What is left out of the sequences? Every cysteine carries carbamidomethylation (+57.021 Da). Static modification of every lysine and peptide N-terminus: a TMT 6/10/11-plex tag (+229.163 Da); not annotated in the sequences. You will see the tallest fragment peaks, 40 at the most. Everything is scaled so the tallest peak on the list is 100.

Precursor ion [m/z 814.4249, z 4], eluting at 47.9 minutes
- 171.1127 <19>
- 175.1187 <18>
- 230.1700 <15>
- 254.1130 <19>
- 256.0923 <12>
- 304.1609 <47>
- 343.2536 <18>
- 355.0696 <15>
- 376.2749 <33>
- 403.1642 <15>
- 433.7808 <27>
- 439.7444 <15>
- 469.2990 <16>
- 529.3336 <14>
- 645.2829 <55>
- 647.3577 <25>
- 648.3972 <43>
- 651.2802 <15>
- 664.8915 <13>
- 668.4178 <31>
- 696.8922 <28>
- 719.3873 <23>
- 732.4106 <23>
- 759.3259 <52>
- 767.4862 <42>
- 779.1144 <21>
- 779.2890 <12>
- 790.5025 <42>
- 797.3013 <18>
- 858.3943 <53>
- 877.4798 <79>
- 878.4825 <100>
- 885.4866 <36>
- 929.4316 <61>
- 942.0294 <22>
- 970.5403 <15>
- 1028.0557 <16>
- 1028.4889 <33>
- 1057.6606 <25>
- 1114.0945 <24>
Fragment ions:
175.1187: y1 +R
304.1609: y2 +E
645.2829: y5 +PED
759.3259: y6 +N
858.3943: y7 +V
929.4316: y8 +A
343.2536: b1 +L
668.4178: b4 +PDL
767.4862: b5 +V
648.3972: b10²⁺
885.4866: b14²⁺
942.0294: b15²⁺ +L
970.5403: b16²⁺ +G
1028.0557: b17²⁺ +D
1114.0945: b19²⁺ +TA
171.1127: internal VA
230.1700: whole tag
Plausible peptides:
- LPDLVVATTRPETM(ox)LGDTAVAVNPEDER	almost certain
Modified residues: oxidation on M14
Molecular formula: C136[13C]4H233N36[15N]O49S
Mass error: +0.1 ppm
Bond coverage: 15 of 27
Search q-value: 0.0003
Source protein: Valine--tRNA ligase (valS, A0ABX6NJ08)
Residues: 218-245
Protein's organism: Oceanidesulfovibrio marinus
Precursor neutral mass: 3253.670 Da
Residues whose order the peaks leave open: P2-L4, V6-R10, P11-M14, T18-A19, P24-D26

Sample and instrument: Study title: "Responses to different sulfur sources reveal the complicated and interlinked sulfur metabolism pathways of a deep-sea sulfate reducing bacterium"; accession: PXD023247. Source organism: Oceanidesulfovibrio marinus. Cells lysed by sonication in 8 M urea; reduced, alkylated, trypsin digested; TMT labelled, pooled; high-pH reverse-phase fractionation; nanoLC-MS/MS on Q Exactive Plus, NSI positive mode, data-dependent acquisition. Conditions of this sample: run type: fraction series; strain: CS1; material: cells. Proteins were cut into peptides with trypsin. Instrument: Q Exactive Plus, HCD.